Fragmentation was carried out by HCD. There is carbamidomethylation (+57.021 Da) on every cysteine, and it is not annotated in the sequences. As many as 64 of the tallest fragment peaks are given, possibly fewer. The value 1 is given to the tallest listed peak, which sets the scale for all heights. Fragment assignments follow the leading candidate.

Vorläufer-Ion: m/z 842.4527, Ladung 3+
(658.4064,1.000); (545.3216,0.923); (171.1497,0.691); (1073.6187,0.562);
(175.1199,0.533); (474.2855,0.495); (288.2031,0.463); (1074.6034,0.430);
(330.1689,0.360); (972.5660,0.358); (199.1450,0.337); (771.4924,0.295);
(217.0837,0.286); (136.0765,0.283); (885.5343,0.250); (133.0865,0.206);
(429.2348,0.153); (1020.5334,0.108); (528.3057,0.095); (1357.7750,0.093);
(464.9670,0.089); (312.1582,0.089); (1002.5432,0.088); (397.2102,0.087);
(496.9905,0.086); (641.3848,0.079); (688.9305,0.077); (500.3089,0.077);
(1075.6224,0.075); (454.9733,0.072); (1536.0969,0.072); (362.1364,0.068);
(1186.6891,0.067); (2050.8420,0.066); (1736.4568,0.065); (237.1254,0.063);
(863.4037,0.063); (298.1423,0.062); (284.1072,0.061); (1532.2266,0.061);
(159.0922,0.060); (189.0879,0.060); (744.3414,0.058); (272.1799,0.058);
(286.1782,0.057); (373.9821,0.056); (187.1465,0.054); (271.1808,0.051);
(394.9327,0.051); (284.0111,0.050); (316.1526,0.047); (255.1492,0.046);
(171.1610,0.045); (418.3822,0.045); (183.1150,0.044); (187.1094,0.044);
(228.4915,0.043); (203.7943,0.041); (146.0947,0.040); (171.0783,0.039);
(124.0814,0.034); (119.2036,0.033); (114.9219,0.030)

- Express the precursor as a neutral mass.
  2524.336 Da [(m/z − 1.00728) × 3].

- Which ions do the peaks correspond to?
  136.0765 imm(Y), 159.0922 imm(W), 171.0783 ST-H2O internal, 171.1497 a2, 175.1199 y1, 187.1094 VS internal, 189.0879 ST internal, 199.1450 b2, 217.0837 SE internal, 271.1808 y2-NH3, 286.1782 b3, 288.2031 y2, 298.1423 VSE-H2O internal, 312.1582 SEL-H2O internal, 316.1526 VSE internal, 330.1689 SEL internal, 397.2102 b4-H2O, 429.2348 VSEL internal, 474.2855 y3, 500.3089 a5, 528.3057 b5, 545.3216 y4, 641.3848 b6, 658.4064 y5, 771.4924 y6, 885.5343 y7, 972.5660 y8, 1020.5334 b9, 1073.6187 y9, 1186.6891 y10

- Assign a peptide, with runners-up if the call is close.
  VVSELLDTYMSTLTSNIIAWLR
Match confidence: confident

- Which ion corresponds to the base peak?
  It is y5 at m/z 658.4064: the last 5 residues (IAWLR), charge 1+.